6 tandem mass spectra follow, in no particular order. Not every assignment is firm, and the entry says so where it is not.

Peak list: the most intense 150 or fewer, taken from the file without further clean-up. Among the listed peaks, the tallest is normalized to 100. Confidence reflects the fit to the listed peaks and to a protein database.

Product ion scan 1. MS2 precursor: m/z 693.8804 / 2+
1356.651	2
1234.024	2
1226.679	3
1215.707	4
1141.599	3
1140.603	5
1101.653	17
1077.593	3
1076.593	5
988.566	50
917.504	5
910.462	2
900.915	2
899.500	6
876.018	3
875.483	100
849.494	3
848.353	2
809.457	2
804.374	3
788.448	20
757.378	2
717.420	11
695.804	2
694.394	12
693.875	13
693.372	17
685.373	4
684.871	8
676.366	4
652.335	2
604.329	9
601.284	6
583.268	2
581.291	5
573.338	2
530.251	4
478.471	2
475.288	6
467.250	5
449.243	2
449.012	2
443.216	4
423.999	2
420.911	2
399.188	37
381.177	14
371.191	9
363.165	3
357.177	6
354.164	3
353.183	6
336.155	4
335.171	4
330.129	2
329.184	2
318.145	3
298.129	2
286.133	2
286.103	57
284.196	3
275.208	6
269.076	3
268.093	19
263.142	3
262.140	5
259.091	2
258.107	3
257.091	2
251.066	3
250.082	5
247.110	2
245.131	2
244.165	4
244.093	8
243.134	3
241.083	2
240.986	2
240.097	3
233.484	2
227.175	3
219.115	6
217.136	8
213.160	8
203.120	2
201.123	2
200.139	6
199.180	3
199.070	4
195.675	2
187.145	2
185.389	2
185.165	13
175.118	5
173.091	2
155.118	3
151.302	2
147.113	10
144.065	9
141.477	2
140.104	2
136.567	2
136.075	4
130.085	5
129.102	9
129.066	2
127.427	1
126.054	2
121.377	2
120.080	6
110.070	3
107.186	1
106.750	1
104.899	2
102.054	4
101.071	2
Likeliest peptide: [+42.0106]-ENLISALEEAKK
How sure: 99%
Mods: acetylation on the N-terminus
Monoisotopic mass: 1385.7402 Da
Precursor mass error: +4.3 ppm
Protein's organism: Homo sapiens
Precursor neutral mass: 1385.746 Da
Order not shown by the fragments: E9-A10
Marked peaks: immonium E (102.054) | y1-H2O (129.102) | y1-NH3 (130.085) | a1 (144.065) | y1 (147.113) | internal-LI-CO (199.180) | internal-AK (200.139) | internal-IS (201.123) | internal-LI (227.175) | internal-EE-H2O (241.083) | internal-LE (243.134) | a2 (258.107) | internal-EE (259.091) | b2-H2O (268.093) | b2-NH3 (269.076) | y2 (275.208) | b2 (286.103) | internal-EAK (329.184) | internal-EEA (330.129) | a3 (371.191) | b3-H2O (381.177) | b3 (399.188) | internal-ALEE (443.216) | y4 (475.288) | b5-H2O (581.291) | y5 (604.329) | b6-H2O (652.335) | precursor-H2O 2+ (684.871) | precursor-H2O 2+ isotope (685.373) | precursor 2+ (693.875) | y6 (717.420) | y7 (788.448) | y8 (875.483) | y9 (988.566) | y10 (1101.653) | y11 (1215.707)

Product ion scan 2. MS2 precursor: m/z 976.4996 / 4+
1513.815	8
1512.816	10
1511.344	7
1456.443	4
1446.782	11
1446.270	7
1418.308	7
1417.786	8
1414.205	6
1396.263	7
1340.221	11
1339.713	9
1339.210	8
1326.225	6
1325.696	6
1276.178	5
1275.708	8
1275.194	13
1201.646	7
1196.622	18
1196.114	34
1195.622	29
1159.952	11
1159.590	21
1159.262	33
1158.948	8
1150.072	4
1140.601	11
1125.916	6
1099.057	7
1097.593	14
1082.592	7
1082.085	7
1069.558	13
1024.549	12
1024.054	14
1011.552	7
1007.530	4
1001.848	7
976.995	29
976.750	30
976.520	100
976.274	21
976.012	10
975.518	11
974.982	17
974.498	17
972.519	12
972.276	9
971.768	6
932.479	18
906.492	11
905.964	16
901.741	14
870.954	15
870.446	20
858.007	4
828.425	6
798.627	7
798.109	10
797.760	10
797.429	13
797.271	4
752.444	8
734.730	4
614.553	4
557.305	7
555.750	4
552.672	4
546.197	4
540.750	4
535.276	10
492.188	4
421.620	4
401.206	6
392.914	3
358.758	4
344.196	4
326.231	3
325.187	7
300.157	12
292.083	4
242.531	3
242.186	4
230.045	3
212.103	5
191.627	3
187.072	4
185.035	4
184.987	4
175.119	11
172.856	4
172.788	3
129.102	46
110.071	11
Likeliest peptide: DAIKPNLMQTLEGTPVFVHAGPFANIAHGNSSIIADR isolated at M+1
How sure: 70%
Not ruled out: DAIKPNLMQ[+0.9840]TLEGTPVFVHAGPFANIAHGNSSIIADR 15%
Deamidation and a 13C precursor both add about 1 Da.
Protein's organism: Homo sapiens
Precursor neutral mass: 3901.969 Da (M+1 peak)
Marked peaks (top candidate): immonium H (110.071) | y1 (175.119) | b2 (187.072) | b3 (300.157) | internal-PNL (325.187) | internal-PVF (344.196) | internal-TLEG (401.206) | y10 2+ (535.276) | b7 (752.444) | y23 3+ (797.429) | y23 3+ isotope (797.760) | y17 2+ (870.446) | y17 2+ isotope (870.954) | y18 2+ (905.964) | y9 (932.479) | precursor-H2O 4+ (971.768) | y19 2+ (974.498) | b9 (1011.552) | y10 (1069.558) | b20 2+ (1082.085) | b20 2+ isotope (1082.592) | y11 (1140.601) | y33 3+ (1158.948) | y23 2+ (1195.622) | y34 3+ (1201.646) | y26 2+ (1339.210) | y26 2+ isotope (1339.713) | y26 2+ 2nd isotope (1340.221) | y28 2+ (1446.270) | y28 2+ isotope (1446.782)

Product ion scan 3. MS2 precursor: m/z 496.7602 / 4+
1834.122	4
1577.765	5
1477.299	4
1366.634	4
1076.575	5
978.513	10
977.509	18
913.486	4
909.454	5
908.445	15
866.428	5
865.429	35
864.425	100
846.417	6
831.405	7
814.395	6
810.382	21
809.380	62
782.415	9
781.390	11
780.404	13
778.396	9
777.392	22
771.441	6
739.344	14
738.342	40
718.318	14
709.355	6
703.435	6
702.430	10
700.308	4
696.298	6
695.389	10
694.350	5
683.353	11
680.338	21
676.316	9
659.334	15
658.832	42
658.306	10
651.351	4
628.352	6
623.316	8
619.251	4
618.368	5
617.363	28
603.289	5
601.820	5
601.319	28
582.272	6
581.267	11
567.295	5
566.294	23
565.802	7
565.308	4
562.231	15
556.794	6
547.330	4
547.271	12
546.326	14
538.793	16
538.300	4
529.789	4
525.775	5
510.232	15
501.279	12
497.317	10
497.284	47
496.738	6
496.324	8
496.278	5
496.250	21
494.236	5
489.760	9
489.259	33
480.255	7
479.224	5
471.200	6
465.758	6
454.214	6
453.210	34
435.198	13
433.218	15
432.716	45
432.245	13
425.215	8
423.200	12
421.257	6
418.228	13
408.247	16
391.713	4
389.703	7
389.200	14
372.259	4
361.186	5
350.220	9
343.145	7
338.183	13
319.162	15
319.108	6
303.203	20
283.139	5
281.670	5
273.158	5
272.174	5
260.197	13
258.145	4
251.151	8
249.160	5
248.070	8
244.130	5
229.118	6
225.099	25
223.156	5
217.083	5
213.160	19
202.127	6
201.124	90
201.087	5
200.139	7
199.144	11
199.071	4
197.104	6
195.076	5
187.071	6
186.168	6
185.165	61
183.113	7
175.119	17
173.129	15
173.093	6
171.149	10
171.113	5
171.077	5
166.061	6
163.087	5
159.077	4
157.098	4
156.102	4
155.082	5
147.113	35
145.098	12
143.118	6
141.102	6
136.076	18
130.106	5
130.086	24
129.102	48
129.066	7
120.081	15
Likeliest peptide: DLSHIGDAVVISC[+57.0215]AKDGVK
How sure: 99%
Mods: carbamidomethylation on C13
Monoisotopic mass: 1983.0095 Da
Precursor mass error: +1.1 ppm
Protein's organism: Homo sapiens
Precursor neutral mass: 1983.012 Da
Order not shown by the fragments: D1-L2, S3-H4, G17-V18
Marked peaks: y1-H2O (129.102) | y1-NH3 (130.086) | y1-H2O isotope (130.106) | internal-IG-CO (143.118) | y1 (147.113) | internal-GV (157.098) | internal-DA-CO (159.077) | internal-IG (171.113) | internal-VV-CO (171.149) | internal-VI-CO (185.165) | internal-VI-CO isotope (186.168) | internal-DA (187.071) | internal-SH-CO (197.104) | internal-VV (199.144) | internal-AK (200.139) | a2 (201.124) | a2 isotope (202.127) | internal-VI (213.160) | internal-HI-CO (223.156) | internal-SH (225.099) | b2 (229.118) | internal-KD (244.130) | internal-SC[+57.0215] (248.070) | internal-HI (251.151) | y3 (303.203) | internal-SC[+57.0215]A (319.108) | internal-LSH (338.183) | y7 2+ (389.200) | y7 2+ isotope (389.703) | y4 (418.228) | internal-HIGD (423.200) | a4 (425.215) | y8 2+ (432.716) | y8 2+ isotope (433.218) | b4-H2O (435.198) | b4 (453.210) | b4 isotope (454.214) | y9-H2O 2+ (480.255) | y9 2+ (489.259) | y9 2+ isotope (489.760) | y10-H2O 2+ (529.789) | a5 (538.300) | y10 2+ (538.793) | y5 (546.326) | y5 isotope (547.330) | b5 (566.294) | b5 isotope (567.295) | y6 (617.363) | y6 isotope (618.368) | b6 (623.316) | b7 (738.342) | b7 isotope (739.344) | y7 (777.392) | y7 isotope (778.396) | a8 (781.390) | b8 (809.380) | b8 isotope (810.382) | y8-H2O (846.417) | y8 (864.425) | y8 isotope (865.429) | y8 2nd isotope (866.428) | b9 (908.445) | b9 isotope (909.454) | y9 (977.509) | y9 isotope (978.513) | y10 (1076.575)

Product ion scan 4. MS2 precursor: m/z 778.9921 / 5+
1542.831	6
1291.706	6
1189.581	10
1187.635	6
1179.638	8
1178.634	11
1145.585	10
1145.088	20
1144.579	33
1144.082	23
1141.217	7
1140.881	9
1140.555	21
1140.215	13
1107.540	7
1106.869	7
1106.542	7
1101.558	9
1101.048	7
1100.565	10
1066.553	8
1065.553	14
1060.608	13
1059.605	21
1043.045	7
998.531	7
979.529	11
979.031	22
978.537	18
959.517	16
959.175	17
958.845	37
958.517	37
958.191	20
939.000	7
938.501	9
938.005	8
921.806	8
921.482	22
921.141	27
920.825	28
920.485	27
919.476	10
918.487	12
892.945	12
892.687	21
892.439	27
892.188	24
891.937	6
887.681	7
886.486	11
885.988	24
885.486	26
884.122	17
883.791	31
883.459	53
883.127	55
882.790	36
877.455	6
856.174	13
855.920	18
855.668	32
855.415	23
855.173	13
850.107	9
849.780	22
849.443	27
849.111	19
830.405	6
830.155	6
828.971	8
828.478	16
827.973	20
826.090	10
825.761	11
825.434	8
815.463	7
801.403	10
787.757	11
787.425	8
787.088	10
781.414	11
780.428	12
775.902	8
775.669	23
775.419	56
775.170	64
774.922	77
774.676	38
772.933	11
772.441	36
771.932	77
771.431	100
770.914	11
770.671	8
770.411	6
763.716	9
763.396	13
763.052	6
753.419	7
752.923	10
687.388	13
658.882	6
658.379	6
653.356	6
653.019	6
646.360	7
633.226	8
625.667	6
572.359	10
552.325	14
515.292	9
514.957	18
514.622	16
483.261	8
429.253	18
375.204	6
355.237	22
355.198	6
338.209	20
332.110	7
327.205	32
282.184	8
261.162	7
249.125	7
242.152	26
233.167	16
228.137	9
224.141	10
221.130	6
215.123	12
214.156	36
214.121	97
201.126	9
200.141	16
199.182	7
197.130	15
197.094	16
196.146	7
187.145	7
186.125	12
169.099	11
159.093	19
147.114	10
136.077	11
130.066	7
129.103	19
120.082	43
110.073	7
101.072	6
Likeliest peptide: VNLFTDFDKYM[+15.9949]TISDEWDIPEKQPFKDLGNLR
How sure: 90%
Mods: oxidation on M11
Monoisotopic mass: 3889.8873 Da
Precursor mass error: +9.5 ppm
Protein's organism: Homo sapiens
Precursor neutral mass: 3889.924 Da
Order not shown by the fragments: V1-N2, F4-I13, P20-E21, P24-F25, L28-R32
Marked peaks: immonium Q (101.072) | immonium F (120.082) | immonium Y (136.077) | immonium W (159.093) | a2 (186.125) | b2-NH3 (197.094) | b2 (214.121) | b2 isotope (215.123) | b3 (327.205) | internal-SDE (332.110) | internal-PEK (355.198) | internal-NLF (375.204) | internal-PEKQ (483.261) | y13 3+ (514.622) | y13 3+ isotope (514.957) | y13 3+ 2nd isotope (515.292) | y14 3+ (552.325) | y5 (572.359) | y11 2+ (658.379) | y11 2+ isotope (658.882) | y6 (687.388) | y19 3+ (763.052) | y13 2+ (771.431) | y13 2+ isotope (771.932) | y7 (815.463) | y14 2+ (827.973) | y14 2+ isotope (828.478) | y15 2+ (885.486) | y15 2+ isotope (885.988) | y15 2+ 2nd isotope (886.486) | y16 2+ (978.537) | y16 2+ isotope (979.031) | y16 2+ 2nd isotope (979.529) | y17 2+ (1043.045) | y9 (1059.605) | y9 isotope (1060.608) | y18 2+ (1100.565) | y19 2+ (1144.082) | y19 2+ isotope (1144.579) | y19 2+ 2nd isotope (1145.088) | y19 2+ 3rd isotope (1145.585) | y10 (1187.635)

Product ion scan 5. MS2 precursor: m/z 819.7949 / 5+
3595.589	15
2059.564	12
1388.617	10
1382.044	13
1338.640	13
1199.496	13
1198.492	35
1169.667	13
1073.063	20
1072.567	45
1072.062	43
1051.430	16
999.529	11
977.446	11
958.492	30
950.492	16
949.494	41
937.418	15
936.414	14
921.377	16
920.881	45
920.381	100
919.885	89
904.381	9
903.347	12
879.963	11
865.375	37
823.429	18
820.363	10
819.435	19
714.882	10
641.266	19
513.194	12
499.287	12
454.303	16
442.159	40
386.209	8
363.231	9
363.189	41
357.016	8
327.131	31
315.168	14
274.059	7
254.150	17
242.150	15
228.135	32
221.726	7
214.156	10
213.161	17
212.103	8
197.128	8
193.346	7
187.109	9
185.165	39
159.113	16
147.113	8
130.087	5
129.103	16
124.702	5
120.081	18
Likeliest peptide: LVLGTHTSDEQNHLVIASVQLPNDDAQFDASHYDSEK isolated at M+1
How sure: 90%
Mods: none
Monoisotopic mass: 4092.9301 Da
Protein's organism: Homo sapiens
Precursor neutral mass: 4093.938 Da (M+1 peak)
Order not shown by the fragments: L1-V2, L3-S18, V19-Q20, P22-Q27, S31-H32, Y33-D34, S35-E36
Marked peaks: immonium F (120.081) | y1-H2O (129.103) | y1-NH3 (130.087) | y1 (147.113) | internal-SV-CO (159.113) | a2 (185.165) | internal-SV (187.109) | internal-PN (212.103) | b2 (213.161) | internal-QL-CO (214.156) | internal-VQ (228.135) | internal-QL (242.150) | internal-SVQ (315.168) | internal-PND (327.131) | y3 (363.189) | internal-PNDD (442.159) | internal-PNDDA (513.194) | y5 (641.266) | y7 (865.375) | y16 2+ (919.885) | y16 2+ isotope (920.381) | y16 2+ 2nd isotope (920.881) | y16 2+ 3rd isotope (921.377) | y8 (936.414) | y8 isotope (937.418) | b18-H2O 2+ (949.494) | b18 2+ (958.492) | b19-NH3 2+ (999.529) | y9 (1051.430) | b20 2+ (1072.062) | b20 2+ isotope (1072.567) | b20 2+ 2nd isotope (1073.063) | y10 (1198.492) | y10 isotope (1199.496)

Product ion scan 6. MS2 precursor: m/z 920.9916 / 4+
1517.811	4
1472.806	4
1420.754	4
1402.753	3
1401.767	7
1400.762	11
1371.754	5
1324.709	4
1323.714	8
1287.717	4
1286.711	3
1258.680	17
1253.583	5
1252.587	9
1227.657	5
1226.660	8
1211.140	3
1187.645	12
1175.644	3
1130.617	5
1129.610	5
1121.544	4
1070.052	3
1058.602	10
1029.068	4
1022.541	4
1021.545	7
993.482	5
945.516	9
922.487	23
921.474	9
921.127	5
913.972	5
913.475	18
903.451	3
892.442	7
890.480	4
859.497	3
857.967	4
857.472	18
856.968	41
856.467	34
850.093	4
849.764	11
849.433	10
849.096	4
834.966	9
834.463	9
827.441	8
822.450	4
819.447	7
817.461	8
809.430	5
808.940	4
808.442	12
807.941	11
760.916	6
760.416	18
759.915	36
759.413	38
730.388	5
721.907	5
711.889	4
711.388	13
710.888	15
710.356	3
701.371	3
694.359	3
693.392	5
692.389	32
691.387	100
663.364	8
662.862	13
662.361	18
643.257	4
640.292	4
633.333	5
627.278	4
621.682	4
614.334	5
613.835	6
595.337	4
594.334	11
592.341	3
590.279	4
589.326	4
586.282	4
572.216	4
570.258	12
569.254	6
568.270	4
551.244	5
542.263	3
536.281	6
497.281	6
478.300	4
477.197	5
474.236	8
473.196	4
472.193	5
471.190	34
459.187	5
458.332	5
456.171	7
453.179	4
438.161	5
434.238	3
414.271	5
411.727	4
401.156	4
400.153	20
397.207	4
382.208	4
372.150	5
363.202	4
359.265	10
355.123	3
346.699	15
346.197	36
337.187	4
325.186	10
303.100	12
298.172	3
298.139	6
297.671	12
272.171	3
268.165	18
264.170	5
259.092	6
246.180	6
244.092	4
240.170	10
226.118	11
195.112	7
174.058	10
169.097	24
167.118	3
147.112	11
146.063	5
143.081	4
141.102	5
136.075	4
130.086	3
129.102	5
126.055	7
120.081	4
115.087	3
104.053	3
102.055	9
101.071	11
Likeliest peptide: [+42.0106]-MEPAVGGPGPLIVNNKQPQPPPPPPPAAAQPPPGAPR
How sure: 99%
Mods: acetylation on the N-terminus
Monoisotopic mass: 3679.9297 Da
Precursor mass error: +2.1 ppm
Protein's organism: Homo sapiens
Precursor neutral mass: 3679.937 Da
Order not shown by the fragments: G7-V13, N14-Q19, P26-A28, P33-A35, P36-R37
Marked peaks: immonium Q (101.071) | immonium E (102.055) | immonium M (104.053) | internal-AA-CO (115.087) | internal-PA-CO (141.102) | internal-AA (143.081) | a1 (146.063) | internal-PP-CO (167.118) | internal-PA (169.097) | b1 (174.058) | internal-PP (195.112) | internal-QP (226.118) | internal-PAV (268.165) | y2 (272.171) | y6 2+ (297.671) | internal-EPA (298.139) | y6 2+ isotope (298.172) | b2 (303.100) | internal-PAVG (325.186) | internal-PPAA (337.187) | y7 2+ (346.197) | y7 2+ isotope (346.699) | internal-PPPA (363.202) | internal-PAVGG (382.208) | internal-EPAV (397.207) | b3 (400.153) | b3 isotope (401.156) | internal-PPPAA (434.238) | b4-H2O (453.179) | b4 (471.190) | b4 isotope (472.193) | internal-PGPLI (478.300) | y5 (497.281) | internal-PPAAAQ (536.281) | a5 (542.263) | b5 (570.258) | y6 (594.334) | y6 isotope (595.337) | y13 2+ (613.835) | y13 2+ isotope (614.334) | b6 (627.278) | y14 2+ (662.361) | y14 2+ isotope (662.862) | y14 2+ 2nd isotope (663.364) | y7 (691.387) | y7 isotope (692.389) | y7 2nd isotope (693.392) | y15 2+ (710.888) | y15 2+ isotope (711.388) | y15 2+ 2nd isotope (711.889) | y16 2+ (759.413) | y16 2+ isotope (759.915) | y16 2+ 2nd isotope (760.416) | y16 2+ 3rd isotope (760.916) | y17 2+ (807.941) | y17 2+ isotope (808.442) | y17 2+ 2nd isotope (808.940) | y8 (819.447) | y18 2+ (856.467) | y18 2+ isotope (856.968) | y18 2+ 2nd isotope (857.472) | y18 2+ 3rd isotope (857.967) | y9 (890.480) | y12 (1129.610) | y12 isotope (1130.617) | y24 2+ (1211.140) | y13 (1226.660) | y13 isotope (1227.657) | y14 (1323.714) | y14 isotope (1324.709) | y15 (1420.754) | y16 (1517.811)

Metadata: Derived from Homo sapiens. The digestion used trypsin. Dissociation method: HCD.